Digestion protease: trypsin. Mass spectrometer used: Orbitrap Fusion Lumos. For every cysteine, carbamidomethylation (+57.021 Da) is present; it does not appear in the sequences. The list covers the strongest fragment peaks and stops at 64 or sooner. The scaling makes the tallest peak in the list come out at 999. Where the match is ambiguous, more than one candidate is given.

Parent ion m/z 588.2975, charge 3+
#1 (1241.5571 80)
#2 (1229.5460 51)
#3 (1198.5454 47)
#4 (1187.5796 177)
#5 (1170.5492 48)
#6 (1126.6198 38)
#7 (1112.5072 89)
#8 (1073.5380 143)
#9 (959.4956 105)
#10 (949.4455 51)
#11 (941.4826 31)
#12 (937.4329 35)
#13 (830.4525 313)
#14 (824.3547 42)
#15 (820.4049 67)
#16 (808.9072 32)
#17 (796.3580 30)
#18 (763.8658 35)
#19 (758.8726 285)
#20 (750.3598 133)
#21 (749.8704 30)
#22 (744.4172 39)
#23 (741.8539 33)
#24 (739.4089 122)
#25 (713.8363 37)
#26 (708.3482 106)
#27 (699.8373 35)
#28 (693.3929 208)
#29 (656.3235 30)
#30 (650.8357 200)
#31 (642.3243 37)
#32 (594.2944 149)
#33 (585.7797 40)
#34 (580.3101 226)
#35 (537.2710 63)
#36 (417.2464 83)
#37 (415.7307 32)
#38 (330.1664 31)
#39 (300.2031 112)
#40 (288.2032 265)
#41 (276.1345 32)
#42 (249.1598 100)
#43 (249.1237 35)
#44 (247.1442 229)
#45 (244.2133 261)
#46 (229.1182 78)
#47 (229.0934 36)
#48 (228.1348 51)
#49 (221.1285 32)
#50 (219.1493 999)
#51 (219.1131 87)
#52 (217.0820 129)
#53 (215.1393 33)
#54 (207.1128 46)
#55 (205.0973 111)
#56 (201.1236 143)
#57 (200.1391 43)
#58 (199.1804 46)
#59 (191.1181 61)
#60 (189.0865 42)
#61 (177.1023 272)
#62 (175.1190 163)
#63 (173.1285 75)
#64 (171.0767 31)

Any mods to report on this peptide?
None.

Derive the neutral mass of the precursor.
M = (m/z − 1.00728) × 3 = 1761.871 Da.

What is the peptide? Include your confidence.
FVTDINNEHLYEIR 0.99

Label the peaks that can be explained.
219.1493 a2+; 830.4525 y6+; 758.8726 y12++; 288.2032 y2+; 247.1442 b2+; 580.3101 y4+; 693.3929 y5+; 650.8357 y10++; 1187.5796 y9+; 175.1190 y1+; 594.2944 y9++; 201.1236 int. VT; 1073.5380 y8+; 750.3598 y12-NH3++; 217.0820 int. TD; 708.3482 y11++; 959.4956 y7+; 417.2464 y3+; 229.1182 int. DI; 173.1285 int. VT-CO; 537.2710 y8++; 228.1348 int. IN; 1170.5492 y9-NH3+; 200.1391 int. IN-CO; 189.0865 int. TD-CO; 585.7797 y9-NH3++; 642.3243 y10-NH3++; 229.0934 int. NN; 699.8373 y11-NH3++; 415.7307 y6++; 330.1664 int. TDI; 941.4826 y7-H2O+; 749.8704 y12-H2O++
Probable second peptide in the scan: GFAFVEYETEEDAKK (3+, m/z 588.28): 205.0973 b2+; 276.1345 b3+; 820.4049 y7+; 949.4455 y8+; 1112.5072 y9+; 1241.5571 y10+